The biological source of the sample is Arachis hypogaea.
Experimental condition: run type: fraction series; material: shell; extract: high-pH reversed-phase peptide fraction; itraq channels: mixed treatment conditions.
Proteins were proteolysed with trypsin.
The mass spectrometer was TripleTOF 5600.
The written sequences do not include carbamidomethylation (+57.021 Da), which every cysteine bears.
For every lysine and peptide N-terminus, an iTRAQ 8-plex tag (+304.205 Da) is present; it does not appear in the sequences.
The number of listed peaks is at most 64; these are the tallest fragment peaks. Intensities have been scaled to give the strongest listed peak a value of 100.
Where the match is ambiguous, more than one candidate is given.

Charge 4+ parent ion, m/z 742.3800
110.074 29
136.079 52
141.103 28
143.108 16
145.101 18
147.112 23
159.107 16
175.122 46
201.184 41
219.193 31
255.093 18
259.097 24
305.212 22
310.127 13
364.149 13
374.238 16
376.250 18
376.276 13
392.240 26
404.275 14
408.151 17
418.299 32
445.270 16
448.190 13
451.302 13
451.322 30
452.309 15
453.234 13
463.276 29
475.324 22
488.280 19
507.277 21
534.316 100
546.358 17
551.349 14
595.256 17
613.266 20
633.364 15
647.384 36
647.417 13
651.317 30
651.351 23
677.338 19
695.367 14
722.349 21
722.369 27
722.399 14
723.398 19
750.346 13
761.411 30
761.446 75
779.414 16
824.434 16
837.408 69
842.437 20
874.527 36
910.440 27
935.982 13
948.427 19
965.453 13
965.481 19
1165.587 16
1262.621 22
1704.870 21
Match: SAALNLFAPSHGSFPSLQDAYEALR
Match confidence: 0.99
Competing matches: none
Modifications: only the fixed ones
Observed mass: 2965.491 Da
Order taken from the database: L4-N5, F7-S13, S16-L17, E22-L24
Interpreted peaks:
y1: 175.122
y4: 488.280
y5: 651.351
y6: 722.369
y7: 837.408
y8: 965.481
y10: 1165.587
y11: 1262.621
b1: 392.240
b2: 463.276
b3: 534.316
b5: 761.446
b6: 874.527
b13^2: 779.414
b14: 1704.870
y8-NH3: 948.427
b2-H2O: 445.270
b16-H2O^2: 935.982
int AYE: 364.149
int PSHGSF: 613.266
whole tag: 305.212